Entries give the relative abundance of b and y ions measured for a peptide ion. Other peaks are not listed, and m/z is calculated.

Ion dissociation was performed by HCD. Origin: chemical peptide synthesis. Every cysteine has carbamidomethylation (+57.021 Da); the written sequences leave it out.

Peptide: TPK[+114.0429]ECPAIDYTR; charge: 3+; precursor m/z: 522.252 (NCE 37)
175.119 330 y1
199.108 190 b2
276.167 90 y2
285.648 30 b4++
365.663 30 b5++
414.189 30 b6++
439.230 729 y3
441.246 120 b3
449.708 20 b7++
554.257 999 y4
570.288 100 b4
667.341 849 y5
730.319 260 b5
738.378 270 y6
835.431 170 y7
898.409 120 b7
995.461 30 y8

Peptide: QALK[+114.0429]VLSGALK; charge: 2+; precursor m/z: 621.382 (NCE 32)
147.113 310 y1
200.103 130 b2
260.197 190 y2
313.187 140 b3
331.234 50 y3
388.255 180 y4
465.293 210 y8++
475.287 509 y5
521.835 210 y9++
588.372 759 y6
687.440 999 y7
929.578 420 y8
1042.662 310 y9
1113.699 60 y10

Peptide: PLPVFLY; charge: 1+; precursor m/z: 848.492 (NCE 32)
182.081 50 y1
211.144 869 b2
295.165 110 y2
308.197 639 b3
407.265 549 b4
442.234 210 y3
554.334 799 b5
638.355 999 y5
667.418 310 b6
751.439 80 y6

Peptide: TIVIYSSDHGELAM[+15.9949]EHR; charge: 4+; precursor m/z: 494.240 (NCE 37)
175.119 559 y1
215.139 999 b2
294.632 20 y4++
312.178 629 y2
314.207 130 b3
330.150 20 y5++
386.692 30 y6++
441.220 200 y3
462.202 30 y12+++
479.724 40 y8++
548.254 500 y9++
588.256 180 y4
605.767 70 y10++
649.283 150 y11++
659.293 230 y5
692.799 500 y12++
772.377 190 y6
774.331 529 y13++
830.873 50 y14++
831.888 30 b15++
880.407 30 y15++
901.420 90 y7
958.441 450 y8
1095.500 50 y9

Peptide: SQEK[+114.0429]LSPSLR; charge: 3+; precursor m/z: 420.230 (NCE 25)
175.119 50 y1
216.098 160 b2
236.648 270 y4++
280.164 80 y5++
288.203 20 y2
294.143 10 b4++
345.140 50 b3
350.685 20 b5++
375.235 140 y3
394.201 50 b6++
457.775 10 y7++
472.288 999 y4
522.296 10 y8++
559.320 310 y5
587.278 50 b4
672.404 70 y6
700.362 60 b5
787.394 20 b6

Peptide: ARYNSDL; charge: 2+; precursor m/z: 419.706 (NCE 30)
132.102 430 y1
228.146 70 b2
247.129 120 y2
253.130 20 b4++
296.646 70 b5++
391.209 40 b3
505.252 220 b4
592.284 260 b5
707.311 999 b6